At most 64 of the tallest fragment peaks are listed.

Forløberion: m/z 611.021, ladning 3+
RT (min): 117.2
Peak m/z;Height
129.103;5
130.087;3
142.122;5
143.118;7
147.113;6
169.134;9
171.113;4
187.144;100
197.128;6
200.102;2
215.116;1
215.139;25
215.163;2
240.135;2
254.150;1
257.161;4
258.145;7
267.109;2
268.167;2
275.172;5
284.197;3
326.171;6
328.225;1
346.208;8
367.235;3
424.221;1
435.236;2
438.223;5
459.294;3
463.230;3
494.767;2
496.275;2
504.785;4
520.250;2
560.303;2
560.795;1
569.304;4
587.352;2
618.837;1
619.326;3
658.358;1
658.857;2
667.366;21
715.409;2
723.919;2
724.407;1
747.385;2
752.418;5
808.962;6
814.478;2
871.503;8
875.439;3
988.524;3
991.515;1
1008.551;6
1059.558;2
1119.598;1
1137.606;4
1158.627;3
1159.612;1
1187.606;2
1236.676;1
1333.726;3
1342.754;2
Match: TIIGLPVEHGVQQLAQK 99%
Explained intensity: 84% | Bond coverage: 14 of 16 | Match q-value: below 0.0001 | Species: Caenorhabditis elegans | Stretches of unproven order: T1-I2, G4-L5
Ions assigned:
- y1-H2O, 129.103
- y1-NH3, 130.087
- int(IG-CO), 143.118
- y1, 147.113
- int(IG), 171.113
- a2, 187.144
- b2-H2O, 197.128
- int(AQ), 200.102
- b2, 215.139
- y2-H2O, 257.161
- y2-NH3, 258.145
- int(EH), 267.109
- int(GLP), 268.167
- y2, 275.172
- int(IIG), 284.197
- int(PVE), 326.171
- b3, 328.225
- y3, 346.208
- b4-H2O, 367.235
- y4, 459.294
- int(PVEH), 463.230
- y9-NH3(2+), 496.275
- y9(2+), 504.785
- int(PVEHG), 520.250
- y10-H2O(2+), 560.303
- y10-NH3(2+), 560.795
- y10(2+), 569.304
- y5, 587.352
- y11(2+), 618.837
- y12-H2O(2+), 658.358
- y12-NH3(2+), 658.857
- y12(2+), 667.366
- y6, 715.409
- y14(2+), 752.418
- y15(2+), 808.962
- y7, 814.478
- y8, 871.503
- y9, 1008.551
- y10-H2O, 1119.598
- y10, 1137.606
- y11, 1236.676
- y12, 1333.726

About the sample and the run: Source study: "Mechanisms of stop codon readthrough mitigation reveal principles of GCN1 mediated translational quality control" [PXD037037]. The study's record names Caenorhabditis elegans and Homo sapiens. Digestion enzyme: trypsin. Spectra were recorded on Q Exactive HF using HCD fragmentation.